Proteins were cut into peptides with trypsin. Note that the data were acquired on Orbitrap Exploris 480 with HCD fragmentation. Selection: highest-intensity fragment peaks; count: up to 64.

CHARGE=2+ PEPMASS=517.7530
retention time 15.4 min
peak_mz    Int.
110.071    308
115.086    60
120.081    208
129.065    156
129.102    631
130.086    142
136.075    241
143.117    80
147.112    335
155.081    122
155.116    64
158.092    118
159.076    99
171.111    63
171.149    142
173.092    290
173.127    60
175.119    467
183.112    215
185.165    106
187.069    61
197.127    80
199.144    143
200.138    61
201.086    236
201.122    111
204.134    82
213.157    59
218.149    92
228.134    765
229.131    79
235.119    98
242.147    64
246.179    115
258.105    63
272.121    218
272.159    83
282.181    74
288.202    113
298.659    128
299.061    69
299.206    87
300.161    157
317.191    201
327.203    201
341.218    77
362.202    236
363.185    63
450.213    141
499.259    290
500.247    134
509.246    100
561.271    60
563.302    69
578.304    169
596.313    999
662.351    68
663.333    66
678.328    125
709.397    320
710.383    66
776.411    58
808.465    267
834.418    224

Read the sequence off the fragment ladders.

Precursor record: m/z 517.7530 | charge 2+ | neutral mass 1033.491 Da.

y ladder, read from the C-terminal end, beginning with water plus a proton (19.018):
y1 147.112: +128.094 = K
y3 363.185: +216.073 = a gap consistent with D + T, or E + S
y4 450.213: +87.028 = S
y5 563.302: +113.089 = L/I
y6 678.328: +115.026 = D
y? 834.418: +156.090 = a gap consistent with R, or G + V
What is left from the last y ion to MH+: 200.08 = a gap consistent with A + E

b series, reading in from the N-terminus, initial value a proton (1.007):
b2 201.086: +200.079 = a gap consistent with A + E
b3 258.105: +57.019 = G

Between the cleavages of b 258.105 and y 678.328, by the precursor mass: 99.07 = V

These steps get as far as <200.079>GVDLS<216.073>K, leaving the gaps open. Any L could be I.

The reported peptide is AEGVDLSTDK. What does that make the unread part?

AE accounts for the 200.079 gap (calc. 200.080).
TD accounts for the 216.073 gap (calc. 216.075).
Its calculated mass is 1033.493 Da, and the precursor gives 1033.491.

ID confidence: firm
Peak labels:
129.102	y1-H2O+
130.086	y1-NH3+
147.112	y1+
173.092	a2+
201.086	b2+
258.105	b3+
363.185	y3+
450.213	y4+
563.302	y5+
678.328	y6+
834.418	y8+